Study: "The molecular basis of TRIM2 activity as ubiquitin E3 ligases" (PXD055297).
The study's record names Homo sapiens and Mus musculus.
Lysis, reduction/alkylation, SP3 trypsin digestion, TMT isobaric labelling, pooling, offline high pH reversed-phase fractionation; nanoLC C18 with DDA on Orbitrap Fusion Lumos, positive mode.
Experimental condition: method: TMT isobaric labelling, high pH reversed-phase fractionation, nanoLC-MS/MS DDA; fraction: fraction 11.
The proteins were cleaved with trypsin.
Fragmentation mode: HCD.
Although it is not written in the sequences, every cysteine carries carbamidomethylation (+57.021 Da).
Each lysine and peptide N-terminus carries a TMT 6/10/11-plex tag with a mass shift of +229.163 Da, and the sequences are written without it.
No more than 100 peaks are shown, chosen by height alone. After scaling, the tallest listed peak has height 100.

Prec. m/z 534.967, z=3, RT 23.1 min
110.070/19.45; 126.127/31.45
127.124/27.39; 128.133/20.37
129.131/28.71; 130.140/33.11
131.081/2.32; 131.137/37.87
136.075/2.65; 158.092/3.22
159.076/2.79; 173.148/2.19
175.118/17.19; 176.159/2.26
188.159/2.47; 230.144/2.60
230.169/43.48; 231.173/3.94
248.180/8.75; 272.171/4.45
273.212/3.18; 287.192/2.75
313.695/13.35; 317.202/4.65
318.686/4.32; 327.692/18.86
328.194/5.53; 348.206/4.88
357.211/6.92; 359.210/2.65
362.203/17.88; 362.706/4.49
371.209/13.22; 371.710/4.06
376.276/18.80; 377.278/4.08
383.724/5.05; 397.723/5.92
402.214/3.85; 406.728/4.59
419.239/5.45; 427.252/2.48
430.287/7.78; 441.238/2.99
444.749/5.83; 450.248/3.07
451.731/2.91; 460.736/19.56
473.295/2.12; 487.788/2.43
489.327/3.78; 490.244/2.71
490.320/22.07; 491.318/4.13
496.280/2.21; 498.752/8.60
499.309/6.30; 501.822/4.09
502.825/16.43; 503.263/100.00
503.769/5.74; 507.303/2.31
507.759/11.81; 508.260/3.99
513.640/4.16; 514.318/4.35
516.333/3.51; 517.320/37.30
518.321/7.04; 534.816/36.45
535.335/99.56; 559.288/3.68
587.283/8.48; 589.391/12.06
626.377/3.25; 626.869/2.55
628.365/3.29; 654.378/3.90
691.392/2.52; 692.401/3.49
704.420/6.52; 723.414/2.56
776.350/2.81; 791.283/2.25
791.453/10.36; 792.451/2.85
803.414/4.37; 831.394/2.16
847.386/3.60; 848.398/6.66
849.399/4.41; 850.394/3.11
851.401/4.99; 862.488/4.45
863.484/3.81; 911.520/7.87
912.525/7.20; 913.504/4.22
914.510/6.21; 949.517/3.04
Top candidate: SLSHSASDVNK [0.99]
PTMs: only the fixed ones | Formula: C62[13C]8H117N17[15N]2O23 | Intensity explained: 50% | Backbone bonds with an ion: 10 of 10 | Protein: Zinc finger protein 37 (Zfp37, P17141) | Protein positions: 173-183 | Residues whose order the peaks leave open: none
Fragment ions: [(110.070, "imm(H)"), (126.127, "tag reporter"), (127.124, "tag reporter"), (128.133, "tag reporter"), (129.131, "tag reporter"), (130.140, "tag reporter"), (131.137, "tag reporter"), (230.169, "intact tag"), (231.173, "intact tag+i"), (317.202, "b1"), (318.686, "b4-H2O²⁺"), (327.692, "b4²⁺"), (328.194, "b4²⁺+i"), (362.203, "b5-H2O²⁺"), (362.706, "b5-H2O²⁺+i"), (371.209, "b5²⁺"), (371.710, "b5²⁺+i"), (376.276, "y1"), (377.278, "y1+i"), (397.723, "b6-H2O²⁺"), (406.728, "b6²⁺"), (430.287, "b2"), (441.238, "b7-H2O²⁺"), (450.248, "b7²⁺"), (473.295, "y2-NH3"), (489.327, "a3"), (490.320, "y2"), (498.752, "b8-H2O²⁺"), (499.309, "b3-H2O"), (507.759, "b8²⁺"), (508.260, "b8²⁺+i"), (517.320, "b3"), (518.321, "b3+i"), (589.391, "y3"), (654.378, "b4"), (704.420, "y4"), (791.453, "y5"), (792.451, "y5+i"), (862.488, "y6"), (863.484, "y6+i"), (949.517, "y7")]